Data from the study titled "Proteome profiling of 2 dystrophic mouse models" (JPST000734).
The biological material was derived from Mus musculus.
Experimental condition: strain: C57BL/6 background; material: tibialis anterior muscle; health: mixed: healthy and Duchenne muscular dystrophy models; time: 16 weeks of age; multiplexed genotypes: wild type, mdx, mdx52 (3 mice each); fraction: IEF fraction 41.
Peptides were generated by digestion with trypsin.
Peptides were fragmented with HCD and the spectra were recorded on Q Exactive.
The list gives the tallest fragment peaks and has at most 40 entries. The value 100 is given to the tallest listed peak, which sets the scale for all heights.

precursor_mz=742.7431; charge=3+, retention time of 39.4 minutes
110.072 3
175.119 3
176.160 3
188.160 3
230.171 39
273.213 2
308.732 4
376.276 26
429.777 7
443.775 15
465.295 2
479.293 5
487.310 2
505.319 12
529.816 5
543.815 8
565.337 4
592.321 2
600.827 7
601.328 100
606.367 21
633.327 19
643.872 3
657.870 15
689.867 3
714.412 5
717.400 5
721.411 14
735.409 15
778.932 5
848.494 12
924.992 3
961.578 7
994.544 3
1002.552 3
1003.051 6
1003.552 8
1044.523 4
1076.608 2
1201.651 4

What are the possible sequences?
{"[+229.1629]-M[+15.9949]K[+229.1629]SEAEDILETEK[+229.1629]": "99%"}

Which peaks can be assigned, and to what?
mz,ion
376.276,y1
505.319,y2
606.367,y3
735.409,y4
848.494,y5
961.578,y6
1076.608,y7
633.327,b7++
689.867,b8++
487.310,y2-H2O
717.400,y4-H2O
1201.651,b7-CH4SO
721.411,prec-CH4SO+++
230.171,intact tag

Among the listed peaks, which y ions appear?
y1, y2, y3, y4, y5, y6 and y7.

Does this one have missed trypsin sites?
1, after K2.

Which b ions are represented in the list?
b7 and b8.

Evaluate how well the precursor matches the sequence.
Error +0.2 ppm vs. calculated m/z 742.7429.